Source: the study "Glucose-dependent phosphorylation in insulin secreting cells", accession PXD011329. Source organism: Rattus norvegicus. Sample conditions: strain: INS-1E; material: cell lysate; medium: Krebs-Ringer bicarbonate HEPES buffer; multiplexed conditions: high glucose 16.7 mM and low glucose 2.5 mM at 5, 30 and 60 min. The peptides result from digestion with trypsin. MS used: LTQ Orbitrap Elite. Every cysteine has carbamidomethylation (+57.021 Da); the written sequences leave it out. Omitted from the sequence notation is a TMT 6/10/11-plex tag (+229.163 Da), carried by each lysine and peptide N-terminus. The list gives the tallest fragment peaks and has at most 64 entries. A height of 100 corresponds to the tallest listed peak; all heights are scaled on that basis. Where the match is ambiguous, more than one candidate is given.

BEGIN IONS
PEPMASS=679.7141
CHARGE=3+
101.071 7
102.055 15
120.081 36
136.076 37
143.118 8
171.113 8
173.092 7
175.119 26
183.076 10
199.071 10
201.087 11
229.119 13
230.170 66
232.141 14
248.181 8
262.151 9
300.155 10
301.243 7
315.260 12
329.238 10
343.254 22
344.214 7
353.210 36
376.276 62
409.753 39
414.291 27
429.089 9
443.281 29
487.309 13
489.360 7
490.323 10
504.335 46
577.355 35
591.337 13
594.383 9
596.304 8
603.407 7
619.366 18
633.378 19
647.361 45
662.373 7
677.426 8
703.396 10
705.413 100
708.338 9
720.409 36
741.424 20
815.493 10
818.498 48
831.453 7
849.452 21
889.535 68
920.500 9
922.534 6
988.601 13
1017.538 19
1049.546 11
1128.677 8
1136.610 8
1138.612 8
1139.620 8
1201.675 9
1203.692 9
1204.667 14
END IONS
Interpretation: IAYQLAVEAESEQK, probability 0.99
Chemical formula: C85[13C]8H151N19[15N]2O29 | Share of listed intensity explained: 57% | Bonds covered: 12 of 13 | Organism: Rattus norvegicus | Measured neutral mass: 2036.120 Da | Residues the ladder does not order: E8-A9
Fragment matches:
| m/z | ion |
|---|---|
| 705.413 | b4 |
| 889.535 | b6 |
| 230.170 | tag ion |
| 376.276 | y1 |
| 818.498 | b5 |
| 504.335 | y2 |
| 136.076 | Imm-Y |
| 720.409 | y4 |
| 577.355 | b3 |
| 414.291 | b2 |
| 343.254 | b1 |
| 849.452 | y5 |
| 633.378 | y3 |
| 102.055 | Imm-E |
| 229.119 | internal-VE |
| 988.601 | b7 |
| 487.309 | y2-NH3 |
| 315.260 | a1 |
| 201.087 | internal-EA |
| 300.155 | internal-AVE |
| 183.076 | internal-EA-H2O |
| 143.118 | internal-AV-CO |
| 171.113 | internal-AV |
| 101.071 | Imm-Q |
| 173.092 | internal-EA-CO |